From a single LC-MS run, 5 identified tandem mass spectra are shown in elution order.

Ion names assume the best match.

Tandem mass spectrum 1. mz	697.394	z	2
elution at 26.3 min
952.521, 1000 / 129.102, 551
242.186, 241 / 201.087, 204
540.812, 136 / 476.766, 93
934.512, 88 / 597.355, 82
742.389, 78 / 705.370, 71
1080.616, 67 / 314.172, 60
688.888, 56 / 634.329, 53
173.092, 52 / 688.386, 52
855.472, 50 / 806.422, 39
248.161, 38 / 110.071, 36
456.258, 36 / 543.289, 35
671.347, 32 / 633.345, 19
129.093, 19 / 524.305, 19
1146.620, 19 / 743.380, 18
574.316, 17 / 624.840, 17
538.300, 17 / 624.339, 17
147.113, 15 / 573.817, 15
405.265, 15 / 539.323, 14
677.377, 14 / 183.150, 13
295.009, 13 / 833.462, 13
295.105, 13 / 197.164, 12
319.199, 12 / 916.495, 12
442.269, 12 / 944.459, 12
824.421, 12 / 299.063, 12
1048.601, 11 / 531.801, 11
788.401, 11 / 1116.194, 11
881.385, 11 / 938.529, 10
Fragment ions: 147.113 (y1 +K), 248.161 (y2 +T), 319.199 (y3 +A), 456.258 (y4 +H), 543.289 (y5 +S), 671.347 (y6 +Q), 742.389 (y7 +A), 855.472 (y8 +L), 952.521 (y9 +P), 476.766 (y9^2), 1080.616 (y10 +K), 540.812 (y10^2), 597.355 (y11^2 +I), 201.087 (b2 +AE), 314.172 (b3 +I), 442.269 (b4 +K), 539.323 (b5 +P), 938.529 (b9), 538.300 (b10^2 +H), 1146.620 (b11 +A), 573.817 (b11^2), 624.339 (b12^2 +T), 129.102 (y1-H2O), 934.512 (y9-H2O), 531.801 (y10-H2O^2), 173.092 (a2), 688.386 (precursor-H2O^2), 688.888 (precursor-NH3^2), 242.186 (internal IK), 634.329 (internal PLAQSH), 110.071 (imm(H)), 574.316 (b11^2 13C), 624.840 (b12^2 13C)
Rank 1: AEIKPLAQSHATK [99%]
Molecular formula: C61H104N18O19
Neutral mass: 1392.773 Da
Order not fixed by the main ion series: A1-E2

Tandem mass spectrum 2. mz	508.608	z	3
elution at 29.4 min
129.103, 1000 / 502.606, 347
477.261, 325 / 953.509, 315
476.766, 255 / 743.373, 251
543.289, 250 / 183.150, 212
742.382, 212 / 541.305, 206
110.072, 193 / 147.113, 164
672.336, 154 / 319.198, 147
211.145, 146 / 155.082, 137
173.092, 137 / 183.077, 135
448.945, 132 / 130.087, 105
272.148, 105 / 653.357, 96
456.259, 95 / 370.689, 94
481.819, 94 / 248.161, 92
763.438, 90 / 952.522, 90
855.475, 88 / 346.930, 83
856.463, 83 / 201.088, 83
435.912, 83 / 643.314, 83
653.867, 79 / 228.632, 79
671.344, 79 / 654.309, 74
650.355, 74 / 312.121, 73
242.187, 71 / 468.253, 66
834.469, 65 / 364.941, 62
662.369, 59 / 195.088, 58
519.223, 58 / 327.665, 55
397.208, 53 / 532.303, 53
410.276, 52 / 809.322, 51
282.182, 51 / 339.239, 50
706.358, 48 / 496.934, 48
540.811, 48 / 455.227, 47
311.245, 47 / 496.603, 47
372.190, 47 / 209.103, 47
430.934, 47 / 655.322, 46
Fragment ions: 147.113 (y1 +K), 248.161 (y2 +T), 319.198 (y3 +A), 456.259 (y4 +H), 228.632 (y4^2), 543.289 (y5 +S), 272.148 (y5^2), 672.336 (y6 +Q[Deamidated]), 743.373 (y7 +A), 372.190 (y7^2), 856.463 (y8 +L), 953.509 (y9 +P), 477.261 (y9^2), 541.305 (y10^2 +K), 662.369 (y12^2 +EI), 201.088 (b2 +EA), 129.103 (y1-H2O), 130.087 (y1-NH3), 327.665 (y6-H2O^2), 468.253 (y9-H2O^2), 532.303 (y10-H2O^2), 653.357 (y12-H2O^2), 653.867 (y12-NH3^2), 183.077 (b2-H2O), 312.121 (b3-H2O), 650.355 (b6-H2O), 763.438 (b7-H2O), 834.469 (b8-H2O), 173.092 (a2), 502.606 (precursor-H2O^3), 183.150 (internal PL-CO), 209.103 (internal HA), 211.145 (internal PL), 242.187 (internal IK), 282.182 (internal PLA), 339.239 (internal IKP), 410.276 (internal KPLA), 110.072 (imm(H))
Rank 1: EAEIKPLAQ[Deamidated]SHATK [99%]
Molecular formula: C66H110N18O23
Neutral mass: 1522.802 Da
Order not fixed by the main ion series: E1-A2, E3-I4

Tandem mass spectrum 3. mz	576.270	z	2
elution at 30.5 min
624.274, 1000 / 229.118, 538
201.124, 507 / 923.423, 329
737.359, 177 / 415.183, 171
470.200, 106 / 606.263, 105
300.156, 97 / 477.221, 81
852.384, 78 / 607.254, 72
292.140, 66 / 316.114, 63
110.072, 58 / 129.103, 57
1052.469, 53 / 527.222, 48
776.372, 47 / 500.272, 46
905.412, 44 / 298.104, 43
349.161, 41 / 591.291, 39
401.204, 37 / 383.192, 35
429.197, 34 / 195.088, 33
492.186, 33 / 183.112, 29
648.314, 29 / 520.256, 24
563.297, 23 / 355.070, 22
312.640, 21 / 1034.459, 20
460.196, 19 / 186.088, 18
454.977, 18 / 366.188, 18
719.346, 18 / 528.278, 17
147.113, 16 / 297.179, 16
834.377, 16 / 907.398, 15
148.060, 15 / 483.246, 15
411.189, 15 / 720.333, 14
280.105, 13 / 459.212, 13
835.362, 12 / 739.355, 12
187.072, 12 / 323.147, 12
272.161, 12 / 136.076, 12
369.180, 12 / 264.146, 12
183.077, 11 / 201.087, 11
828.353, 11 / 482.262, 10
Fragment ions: 148.060 (y1 +E), 470.200 (y4 +HGQ), 527.222 (y5 +G), 624.274 (y6 +P), 312.640 (y6^2), 737.359 (y7 +I), 369.180 (y7^2), 852.384 (y8 +D), 923.423 (y9 +A), 1052.469 (y10 +E), 229.118 (b2 +VE), 300.156 (b3 +A), 415.183 (b4 +D), 316.114 (y3-NH3), 606.263 (y6-H2O), 719.346 (y7-H2O), 720.333 (y7-NH3), 834.377 (y8-H2O), 835.362 (y8-NH3), 905.412 (y9-H2O), 1034.459 (y10-H2O), 201.124 (a2), 272.161 (a3), 183.077 (internal EA-H2O), 186.088 (internal GQ), 187.072 (internal AD), 195.088 (internal GH), 201.087 (internal EA), 292.140 (internal PGH), 323.147 (internal HGQ), 349.161 (internal PGHG), 383.192 (internal DIPG), 429.197 (internal EADI), 477.221 (internal PGHGQ), 110.072 (imm(H))
Rank 1: VEADIPGHGQE [99%]
Molecular formula: C48H74N14O19
Neutral mass: 1150.525 Da
Order not fixed by the main ion series: H8-Q10

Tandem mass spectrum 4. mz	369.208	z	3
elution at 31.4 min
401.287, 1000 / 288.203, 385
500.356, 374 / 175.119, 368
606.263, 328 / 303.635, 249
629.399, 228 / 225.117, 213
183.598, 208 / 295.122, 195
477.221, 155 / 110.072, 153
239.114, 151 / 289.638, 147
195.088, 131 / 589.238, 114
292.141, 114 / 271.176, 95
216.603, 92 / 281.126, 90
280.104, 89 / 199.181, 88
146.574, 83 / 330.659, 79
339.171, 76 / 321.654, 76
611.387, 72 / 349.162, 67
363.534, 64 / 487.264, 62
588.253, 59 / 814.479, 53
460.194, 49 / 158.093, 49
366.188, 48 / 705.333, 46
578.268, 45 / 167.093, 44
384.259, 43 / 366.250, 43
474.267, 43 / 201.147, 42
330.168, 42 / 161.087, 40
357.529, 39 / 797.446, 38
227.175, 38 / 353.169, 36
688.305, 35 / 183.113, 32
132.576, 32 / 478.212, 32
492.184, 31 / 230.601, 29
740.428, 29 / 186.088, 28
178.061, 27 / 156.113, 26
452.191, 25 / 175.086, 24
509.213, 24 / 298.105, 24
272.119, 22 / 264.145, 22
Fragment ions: 175.119 (y1 +R), 288.203 (y2 +I), 401.287 (y3 +L), 201.147 (y3^2), 500.356 (y4 +V), 629.399 (y5 +E), 814.479 (y7 +GQ), 292.141 (b3 +PGH), 146.574 (b3^2), 349.162 (b4 +G), 175.086 (b4^2), 477.221 (b5 +Q), 239.114 (b5^2), 606.263 (b6 +E), 303.635 (b6^2), 705.333 (b7 +V), 353.169 (b7^2), 158.093 (y1-NH3), 271.176 (y2-NH3), 384.259 (y3-NH3), 611.387 (y5-H2O), 740.428 (y6-NH3), 797.446 (y7-NH3), 460.194 (b5-NH3), 230.601 (b5-NH3^2), 588.253 (b6-H2O), 589.238 (b6-NH3), 295.122 (b6-NH3^2), 688.305 (b7-NH3), 264.145 (a3), 578.268 (a6), 363.534 (precursor-NH3^3), 167.093 (internal GH-CO), 186.088 (internal GQ), 195.088 (internal GH), 199.181 (internal LI-CO), 227.175 (internal LI), 452.191 (internal HGQE), 110.072 (imm(H))
Rank 1: PGHGQEVLIR [99%]
Molecular formula: C48H80N16O14
Neutral mass: 1104.602 Da
Order not fixed by the main ion series: P1-H3

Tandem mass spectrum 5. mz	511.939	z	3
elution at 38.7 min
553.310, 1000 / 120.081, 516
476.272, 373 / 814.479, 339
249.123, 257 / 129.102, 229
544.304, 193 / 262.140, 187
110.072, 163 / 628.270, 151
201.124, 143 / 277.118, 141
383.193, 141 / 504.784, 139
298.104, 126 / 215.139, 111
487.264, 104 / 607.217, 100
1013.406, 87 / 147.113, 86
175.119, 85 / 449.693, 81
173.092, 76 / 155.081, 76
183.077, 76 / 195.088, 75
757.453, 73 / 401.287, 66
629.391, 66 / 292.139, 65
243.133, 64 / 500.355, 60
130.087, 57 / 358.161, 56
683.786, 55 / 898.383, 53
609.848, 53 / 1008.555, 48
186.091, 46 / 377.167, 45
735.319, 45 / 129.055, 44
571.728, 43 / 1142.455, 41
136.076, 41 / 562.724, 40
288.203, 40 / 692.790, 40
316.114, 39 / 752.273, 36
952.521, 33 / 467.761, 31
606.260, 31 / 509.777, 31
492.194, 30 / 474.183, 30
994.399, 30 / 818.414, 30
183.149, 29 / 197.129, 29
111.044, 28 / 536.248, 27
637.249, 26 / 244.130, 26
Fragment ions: 175.119 (y1 +R), 288.203 (y2 +I), 401.287 (y3 +L), 500.355 (y4 +V), 757.453 (y6 +QE), 814.479 (y7 +G), 476.272 (y8^2 +H), 1008.555 (y9 +G), 504.784 (y9^2), 553.310 (y10^2 +P), 609.848 (y11^2 +I), 316.114 (b3 +EAD), 467.761 (y8-NH3^2), 544.304 (y10-H2O^2), 183.077 (b2-H2O), 298.104 (b3-H2O), 173.092 (a2), 155.081 (internal PG), 195.088 (internal GH), 292.139 (internal PGH), 383.193 (internal DIPG), 606.260 (internal PGHGQE), 110.072 (imm(H))
Rank 1: EADIPGHGQEVLIR [99%]
Molecular formula: C66H108N20O22
Neutral mass: 1532.795 Da
Order not fixed by the main ion series: E1-D3, Q9-E10

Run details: Source organism: Homo sapiens. Fragmentation mode: HCD.